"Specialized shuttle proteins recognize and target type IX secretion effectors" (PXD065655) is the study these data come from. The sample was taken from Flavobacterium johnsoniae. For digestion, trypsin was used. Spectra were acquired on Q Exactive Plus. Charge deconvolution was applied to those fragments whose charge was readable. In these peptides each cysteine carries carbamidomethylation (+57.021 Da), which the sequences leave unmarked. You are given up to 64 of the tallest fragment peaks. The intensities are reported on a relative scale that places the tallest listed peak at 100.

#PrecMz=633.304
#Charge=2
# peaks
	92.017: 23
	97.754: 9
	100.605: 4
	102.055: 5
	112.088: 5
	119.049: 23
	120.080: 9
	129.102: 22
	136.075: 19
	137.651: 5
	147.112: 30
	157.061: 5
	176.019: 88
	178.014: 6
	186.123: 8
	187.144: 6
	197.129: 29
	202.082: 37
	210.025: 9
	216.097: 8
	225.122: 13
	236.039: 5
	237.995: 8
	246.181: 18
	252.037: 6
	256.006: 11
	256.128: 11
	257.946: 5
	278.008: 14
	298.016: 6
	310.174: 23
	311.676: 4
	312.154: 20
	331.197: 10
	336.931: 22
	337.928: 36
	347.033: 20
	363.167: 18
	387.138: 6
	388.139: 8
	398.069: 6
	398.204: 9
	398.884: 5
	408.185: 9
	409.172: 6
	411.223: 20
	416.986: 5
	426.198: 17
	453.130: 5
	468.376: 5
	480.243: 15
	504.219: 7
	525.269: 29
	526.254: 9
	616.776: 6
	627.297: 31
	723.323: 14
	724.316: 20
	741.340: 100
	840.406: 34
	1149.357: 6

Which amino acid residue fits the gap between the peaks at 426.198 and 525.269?
gap=99.071; residue=valine (V); residue mass=99.068

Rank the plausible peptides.
[Gln->pyro-Glu]-QLSNVNTDTYK 99%

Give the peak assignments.
129.102 y1-H2O | 136.075 Y immonium | 147.112 y1 | 197.129 a2 | 202.082 int(SN) | 216.097 int(NT) | 225.122 b2 | 310.174 y2 | 312.154 b3 | 398.204 a4 | 408.185 b4-H2O | 409.172 b4-NH3 | 411.223 y3 | 426.198 b4 | 525.269 b5 | 526.254 y4 | 627.297 y5 | 723.323 b7-NH3 | 724.316 y6-NH3 | 741.340 y6 | 840.406 y7

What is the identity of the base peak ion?
m/z 741.340 is y6: the last 6 residues (NTDTYK), charge 1+.

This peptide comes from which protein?
Dipeptidyl aminopeptidase/acylaminoacyl peptidase (SAMN05444388_111135, A0A1M5THK4), residues 357 to 367 (not unique: other genes encoding it, 1).

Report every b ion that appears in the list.
b2, b3, b4 and b5.

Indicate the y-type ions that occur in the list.
y1, y2, y3, y4, y5, y6 and y7.